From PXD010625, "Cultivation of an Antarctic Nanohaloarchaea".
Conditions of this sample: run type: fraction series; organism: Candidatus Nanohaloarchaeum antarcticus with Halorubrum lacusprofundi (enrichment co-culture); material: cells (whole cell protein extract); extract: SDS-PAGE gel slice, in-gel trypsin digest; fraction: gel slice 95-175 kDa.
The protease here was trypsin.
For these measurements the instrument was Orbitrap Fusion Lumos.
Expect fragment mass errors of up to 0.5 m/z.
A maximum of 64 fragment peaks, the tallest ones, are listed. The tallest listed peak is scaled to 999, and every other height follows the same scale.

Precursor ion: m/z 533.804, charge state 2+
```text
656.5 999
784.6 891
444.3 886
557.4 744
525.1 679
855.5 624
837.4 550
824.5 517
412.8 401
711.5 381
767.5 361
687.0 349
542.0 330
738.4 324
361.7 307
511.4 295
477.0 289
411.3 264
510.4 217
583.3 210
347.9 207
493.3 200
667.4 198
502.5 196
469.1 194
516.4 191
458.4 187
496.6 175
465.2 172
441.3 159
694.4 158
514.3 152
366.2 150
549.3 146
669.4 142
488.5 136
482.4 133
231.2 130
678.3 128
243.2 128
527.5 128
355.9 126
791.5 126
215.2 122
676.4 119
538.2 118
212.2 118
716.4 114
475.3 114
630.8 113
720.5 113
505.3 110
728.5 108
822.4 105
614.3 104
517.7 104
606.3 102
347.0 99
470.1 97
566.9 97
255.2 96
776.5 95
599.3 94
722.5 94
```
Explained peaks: 444.3: y4 | 557.4: y5 | 656.5: y6 | 784.6: y7 | 855.5: y8 | 477.0: y9++ | 212.2: b2 | 411.3: b4 | 510.4: b5 | 720.5: b7 | 791.5: b8 | 606.3: b6-NH3 | 255.2: a3 | 525.1: parent-H2O++
Proposed sequence: (+57.02)-GPAQVIPATR
Estimated confidence: about even, 55%
Not ruled out: n/a